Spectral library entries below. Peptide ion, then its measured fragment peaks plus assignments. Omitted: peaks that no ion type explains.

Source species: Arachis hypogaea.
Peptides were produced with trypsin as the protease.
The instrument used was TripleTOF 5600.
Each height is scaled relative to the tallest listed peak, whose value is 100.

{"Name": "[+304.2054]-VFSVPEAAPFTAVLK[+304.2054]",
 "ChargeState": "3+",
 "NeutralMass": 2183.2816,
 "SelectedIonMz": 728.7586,
 "mz": [245.13, 298.14, 328.17, 346.17, 369.18, 376.28, 404.28, 417.21, 451.32, 523.35, 551.35, 564.40, 610.40, 620.37, 638.38, 663.47, 709.45, 719.44, 734.51, 737.45, 835.54, 963.55, 1034.59, 1079.66, 1105.63],
 "I": [24, 34, 48, 19, 8, 9, 54, 14, 55, 5, 29, 60, 4, 47, 57, 20, 13, 46, 14, 100, 8, 24, 5, 9, 39],
 "label": ["internal PF", "internal PEA", "internal PFT-H2O", "internal PFT", "internal PEAA", "a1+", "b1+", "internal APFT", "y1+", "a2+", "b2+", "y2+", "a3+", "b3-H2O+", "b3+", "y3+", "a4+", "b4-H2O+", "y4+", "b4+", "y5+", "b6+", "b7+", "y7+", "b8+"]}
Certainty: confident

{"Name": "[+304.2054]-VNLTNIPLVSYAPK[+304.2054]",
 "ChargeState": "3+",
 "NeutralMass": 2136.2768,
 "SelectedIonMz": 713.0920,
 "mz": [404.28, 451.31, 518.33, 548.36, 619.41, 732.45, 846.51, 959.58, 1251.74],
 "I": [25, 79, 22, 100, 22, 18, 54, 19, 15],
 "label": ["b1+", "y1+", "b2+", "y2+", "y3+", "b4+", "b5+", "b6+", "b9-NH3+"]}
Certainty: confident

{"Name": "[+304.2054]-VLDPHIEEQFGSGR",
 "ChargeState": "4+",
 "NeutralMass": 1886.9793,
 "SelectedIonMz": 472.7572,
 "mz": [110.07, 112.09, 158.09, 175.12, 207.12, 215.11, 232.14, 235.12, 302.14, 305.21, 319.17, 359.17, 376.19, 404.28, 433.76, 477.24, 490.28, 517.36, 523.26, 606.29, 632.39, 634.29, 729.44, 866.50, 1108.62],
 "I": [43, 7, 23, 25, 16, 14, 11, 67, 7, 33, 15, 7, 100, 50, 9, 11, 6, 9, 39, 10, 95, 13, 9, 6, 7],
 "label": ["immonium H", "immonium R-NH3", "y1-NH3+", "y1+", "internal PH-CO", "y2-NH3+", "y2+", "internal PH", "y3-NH3+", "intact tag", "y3+", "y4-NH3+", "y4+", "b1+", "b5++", "internal PHIE", "b6++", "b2+", "y5+", "internal PHIEE", "b3+", "y6-NH3+", "b4+", "b5+", "b7+"]}
Certainty: confident

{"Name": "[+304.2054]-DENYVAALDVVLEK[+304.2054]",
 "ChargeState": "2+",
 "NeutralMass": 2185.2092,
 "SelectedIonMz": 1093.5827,
 "mz": [305.21, 420.24, 451.31, 549.29, 580.36, 663.33, 693.44, 792.51, 798.39, 826.37, 891.59, 897.46, 925.45, 996.49, 1006.61, 1067.54, 1084.63, 1119.69, 1180.63, 1190.73, 1261.77, 1295.65, 1394.70, 1493.77],
 "I": [30, 100, 60, 45, 32, 39, 51, 20, 36, 51, 28, 14, 74, 57, 16, 44, 25, 14, 28, 15, 27, 50, 32, 23],
 "label": ["intact tag", "b1+", "y1+", "b2+", "y2+", "b3+", "y3+", "y4+", "a4+", "b4+", "y5+", "a5+", "b5+", "b6+", "y6+", "b7+", "precursor-H2O++", "y7+", "b8+", "y8+", "y9+", "b9+", "b10+", "b11+"]}
Certainty: confident

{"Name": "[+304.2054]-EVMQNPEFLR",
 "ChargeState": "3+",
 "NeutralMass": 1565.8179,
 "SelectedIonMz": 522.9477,
 "mz": [104.05, 158.09, 175.12, 227.10, 271.18, 288.20, 305.21, 374.17, 406.26, 418.25, 434.25, 505.32, 533.32, 546.31, 564.32, 636.36, 644.33, 661.37, 664.36, 758.38, 775.39, 775.42, 792.42, 886.46, 903.47],
 "I": [9, 6, 15, 17, 6, 5, 3, 9, 7, 4, 100, 7, 58, 5, 10, 3, 4, 49, 17, 3, 4, 9, 5, 3, 3],
 "label": ["immonium M", "y1-NH3+", "y1+", "internal PE", "y2-NH3+", "y2+", "intact tag", "internal PEF", "a1+", "y3-NH3+", "b1+", "a2+", "b2+", "y4-H2O+", "y4+", "a3+", "y5-NH3+", "y5+", "b3+", "y6-NH3+", "b4-NH3+", "y6+", "b4+", "y7-NH3+", "y7+"]}
Certainty: confident